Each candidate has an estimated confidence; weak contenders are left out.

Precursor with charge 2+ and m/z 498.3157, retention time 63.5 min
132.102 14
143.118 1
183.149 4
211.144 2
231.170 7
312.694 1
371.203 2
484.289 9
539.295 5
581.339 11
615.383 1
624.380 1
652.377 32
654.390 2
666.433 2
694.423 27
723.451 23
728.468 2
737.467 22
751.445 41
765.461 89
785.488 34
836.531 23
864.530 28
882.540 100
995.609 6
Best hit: LPGLRDLVL
Certainty: very high
Formula: C46H82N12O12; Theoretical neutral mass: 994.6175 Da; Precursor error: -0.7 ppm; Intensity explained: 76%; Bond coverage: 7 of 8; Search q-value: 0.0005; Organism: Homo sapiens; Precursor neutral mass: 994.617 Da
Matched peaks: 882.540 y8, 765.461 b7, 785.488 y7, 652.377 b6, 864.530 b8, 836.531 a8, 737.467 a7, 132.102 y1, 484.289 RDLV internal, 231.170 y2, 539.295 PGLRD internal, 183.149 a2, 211.144 b2, 728.468 y6, 615.383 y5, 624.380 a6

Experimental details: The material is from Homo sapiens. Experimental condition: strain: C1R.B*07:02; material: B-lymphoblastoid cells; genotype: transfected with HLA-B*07:02; treatment: uninfected; extract: HLA class I peptides immunopurified with W6/32 antibody; fraction: pool 5. No digest: the peptides were measured without adding a protease. The peptides were measured on Q Exactive.